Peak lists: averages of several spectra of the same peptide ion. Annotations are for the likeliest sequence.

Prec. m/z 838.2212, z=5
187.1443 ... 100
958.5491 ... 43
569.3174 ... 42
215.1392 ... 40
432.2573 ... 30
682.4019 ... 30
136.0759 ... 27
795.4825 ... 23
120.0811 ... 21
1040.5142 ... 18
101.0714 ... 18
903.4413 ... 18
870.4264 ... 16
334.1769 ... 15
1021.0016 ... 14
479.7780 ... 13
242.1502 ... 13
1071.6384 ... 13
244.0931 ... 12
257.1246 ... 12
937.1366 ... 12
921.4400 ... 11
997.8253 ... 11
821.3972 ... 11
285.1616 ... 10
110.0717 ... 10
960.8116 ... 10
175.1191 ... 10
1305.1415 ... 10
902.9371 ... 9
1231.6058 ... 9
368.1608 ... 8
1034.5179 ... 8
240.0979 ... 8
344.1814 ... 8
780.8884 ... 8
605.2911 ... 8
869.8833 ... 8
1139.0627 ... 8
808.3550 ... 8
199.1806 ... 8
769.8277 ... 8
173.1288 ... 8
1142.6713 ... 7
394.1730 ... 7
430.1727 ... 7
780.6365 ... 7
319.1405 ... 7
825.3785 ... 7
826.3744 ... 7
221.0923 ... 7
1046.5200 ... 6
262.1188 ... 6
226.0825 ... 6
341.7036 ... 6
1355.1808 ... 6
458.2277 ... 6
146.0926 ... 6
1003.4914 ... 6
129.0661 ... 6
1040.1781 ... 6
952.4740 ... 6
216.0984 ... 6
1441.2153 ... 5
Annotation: {"y1+ +R": 175.1191, "y4+ +GLS": 432.2573, "y5+ +H": 569.3174, "y5++": 285.1616, "y6+ +L": 682.4019, "y6++": 341.7036, "y7+ +L": 795.4825, "y8+ +Y": 958.5491, "y8++": 479.7780, "y9+ +I": 1071.6384, "y10+ +A": 1142.6713, "y17++": 902.9371, "y18++ +V": 952.4740, "y19++ +H": 1021.0016, "y21++ +HV": 1139.0627, "y23++ +GQ": 1231.6058, "y23+++": 821.3972, "y24++ +F": 1305.1415, "y24+++": 870.4264, "y25+++ +V": 903.4413, "y26+++ +T": 937.1366, "y27+++ +A": 960.8116, "y28+++ +Q": 1003.4914, "b2+ +TL": 215.1392, "b3+ +E": 344.1814, "b4+ +N": 458.2277, "b5+ +F": 605.2911, "b7+ +GY": 825.3785, "b7-NH3+": 808.3550, "b8-NH3+": 921.4400, "b9-NH3+": 1034.5179, "a2+": 187.1443, "internal ASG": 216.0984, "internal GY": 221.0923, "internal EN-H2O": 226.0825, "internal IQ": 242.1502, "internal EN": 244.0931, "internal QQ": 257.1246, "internal NF": 262.1188, "internal NFG": 319.1405, "internal GYL": 334.1769, "internal FGY": 368.1608, "imm Q": 101.0714, "imm H": 110.0717, "imm F": 120.0811, "imm Y": 136.0759, "b7+ isotope": 826.3744}
Candidate peptides:
#1 TLENFGYLIQQATVFGQHVHVGC[+57.0215]ASGDDAIYLLHGLSR, 99%
PTMs: carbamidomethylation on C23 | Molecular formula: C187H284N52O56S | Explained intensity: 85% | Bond coverage: 23 of 37 | Protein: Putative glutamate--cysteine ligase 2 (ybdK, P77213) | Protein positions: 119-156 | Stretches of unproven order: T1-L2, G6-Y7, L8-Q10, G16-Q17, H18-V19, G22-D28, G35-S37

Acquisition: Sample origin: Escherichia coli. Peptide fragmentation: HCD.